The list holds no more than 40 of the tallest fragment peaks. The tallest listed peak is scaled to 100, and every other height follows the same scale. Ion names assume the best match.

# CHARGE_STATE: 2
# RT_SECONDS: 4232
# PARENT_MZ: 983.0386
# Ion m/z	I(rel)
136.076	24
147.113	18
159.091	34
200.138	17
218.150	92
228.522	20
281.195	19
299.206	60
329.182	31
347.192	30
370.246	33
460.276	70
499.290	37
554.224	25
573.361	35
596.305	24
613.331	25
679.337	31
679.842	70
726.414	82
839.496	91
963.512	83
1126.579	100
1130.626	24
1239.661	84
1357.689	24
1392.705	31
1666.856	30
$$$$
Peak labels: 147.113: y1; 218.150: y2; 347.192: y3; 460.276: y4; 573.361: y5; 963.512: y9; 1126.579: y10; 1239.661: y11; 1666.856: y15; 200.138: b2; 299.206: b3; 370.246: b4; 499.290: b5; 613.331: b6; 726.414: b7; 839.496: b8; 1130.626: b11; 1392.705: b13; 329.182: y3-H2O; 281.195: b3-H2O; 596.305: b6-NH3; 136.076: imm Y
Matches:
#1 KAVAENIIYGAFDILEAK [98%]
Modifications: none; Molecular formula: C91H145N21O27; Precursor mass error: +0.4 ppm; Matched intensity: 84%; From protein: Small ribosomal subunit protein uS7 (rpsG, B8H415); Residues: 36-53; Taxon: Caulobacter vibrioides; Observed mass: 1964.063 Da

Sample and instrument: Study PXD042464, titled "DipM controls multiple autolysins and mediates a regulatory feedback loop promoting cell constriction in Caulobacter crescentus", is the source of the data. Species sampled: Caulobacter vibrioides. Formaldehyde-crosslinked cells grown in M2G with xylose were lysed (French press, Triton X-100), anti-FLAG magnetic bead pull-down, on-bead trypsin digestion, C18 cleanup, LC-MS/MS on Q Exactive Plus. Sample conditions: strain: NA1000 derivative; material: cells; extract: anti-FLAG co-immunoprecipitation after formaldehyde crosslinking. Protease: trypsin. The spectra come from Q Exactive Plus, and fragmentation was by HCD.